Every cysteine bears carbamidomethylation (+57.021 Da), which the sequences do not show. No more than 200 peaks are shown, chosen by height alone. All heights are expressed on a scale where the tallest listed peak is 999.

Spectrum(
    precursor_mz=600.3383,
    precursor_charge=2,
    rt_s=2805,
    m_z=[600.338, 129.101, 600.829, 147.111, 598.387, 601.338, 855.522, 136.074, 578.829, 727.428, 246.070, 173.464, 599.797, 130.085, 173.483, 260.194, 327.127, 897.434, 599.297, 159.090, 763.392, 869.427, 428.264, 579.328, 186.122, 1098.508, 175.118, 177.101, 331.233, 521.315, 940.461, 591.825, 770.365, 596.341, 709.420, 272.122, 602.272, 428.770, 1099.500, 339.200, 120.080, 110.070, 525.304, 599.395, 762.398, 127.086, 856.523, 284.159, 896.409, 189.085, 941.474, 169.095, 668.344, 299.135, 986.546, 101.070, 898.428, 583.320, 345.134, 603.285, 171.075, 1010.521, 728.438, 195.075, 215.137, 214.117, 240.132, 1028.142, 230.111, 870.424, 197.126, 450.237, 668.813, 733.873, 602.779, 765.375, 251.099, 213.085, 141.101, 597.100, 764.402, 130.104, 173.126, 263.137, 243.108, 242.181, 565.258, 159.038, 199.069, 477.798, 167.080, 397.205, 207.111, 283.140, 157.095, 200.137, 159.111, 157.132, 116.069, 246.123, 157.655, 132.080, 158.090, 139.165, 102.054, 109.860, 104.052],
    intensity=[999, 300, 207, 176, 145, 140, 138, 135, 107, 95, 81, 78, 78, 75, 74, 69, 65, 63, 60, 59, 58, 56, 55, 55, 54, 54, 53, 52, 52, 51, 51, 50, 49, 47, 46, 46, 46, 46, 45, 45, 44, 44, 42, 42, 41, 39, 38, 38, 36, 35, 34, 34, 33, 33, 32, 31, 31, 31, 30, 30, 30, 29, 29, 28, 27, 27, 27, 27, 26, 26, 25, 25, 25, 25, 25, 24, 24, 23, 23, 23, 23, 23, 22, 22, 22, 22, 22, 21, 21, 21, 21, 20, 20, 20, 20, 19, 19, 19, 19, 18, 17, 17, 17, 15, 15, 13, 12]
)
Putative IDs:
1) [+43.0058]-DSVKEPAVALK (0.85)
Chemical formula: C52H90N14O18 | Share of listed intensity explained: 32% | Cleavages seen: 9 of 10 | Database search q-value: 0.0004 | Protein's organism: Labeo rohita | Observed mass: 1198.662 Da | Stretches of unproven order: P6-A7
Annotated peaks:
mz,ion
102.054,Imm-E
129.101,y1-H2O
130.085,y1-NH3
130.104,y1-H2O iso1
147.111,y1
159.038,b1
246.070,b2
260.194,y2
327.127,b3-H2O
331.233,y3
339.200,internal-PAVA
345.134,b3
397.205,internal-EPAV
428.264,y8²⁺
428.770,y8²⁺ iso1
477.798,y9²⁺
521.315,y10²⁺
598.387,y6
599.395,y6 iso1
602.272,b5
709.420,y7-H2O
727.428,y7
728.438,y7 iso1
770.365,b7
855.522,y8
856.523,y8 iso1
869.427,b8
870.424,b8 iso1
940.461,b9

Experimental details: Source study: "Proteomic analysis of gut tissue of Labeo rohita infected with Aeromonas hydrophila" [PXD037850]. Organism of origin: Labeo rohita. Proteolysis: trypsin. Recorded with HCD fragmentation (instrument: Orbitrap Fusion).